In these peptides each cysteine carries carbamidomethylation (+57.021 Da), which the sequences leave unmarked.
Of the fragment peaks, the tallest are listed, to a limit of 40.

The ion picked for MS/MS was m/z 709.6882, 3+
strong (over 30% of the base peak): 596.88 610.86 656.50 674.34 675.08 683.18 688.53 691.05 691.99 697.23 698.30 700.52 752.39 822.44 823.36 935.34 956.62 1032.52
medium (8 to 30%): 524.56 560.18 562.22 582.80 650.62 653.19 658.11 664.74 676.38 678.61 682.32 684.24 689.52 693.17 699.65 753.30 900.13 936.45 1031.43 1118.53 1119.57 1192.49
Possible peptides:
#1 SQISHAQPDDLIDFYHLK	fairly high
PTMs: none; Calculated mass: 2126.0433 Da; Error: -0.2 ppm; Intensity explained: 38%; Bonds covered: 7 of 17; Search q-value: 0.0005
Fragment assignments:
mz,ion
560.18,y4
582.80,y9²⁺
596.88,b11²⁺
653.19,b12²⁺
688.53,y11²⁺
752.39,b7 or y12²⁺
822.44,y6
823.36,y6 isotope
900.13,y15²⁺
935.34,y7
936.45,y7 isotope
956.62,y16²⁺
1192.49,b11

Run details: Digestion: trypsin. Fragmentation was done with CID. Fragment m/z values are accurate only to about 0.5.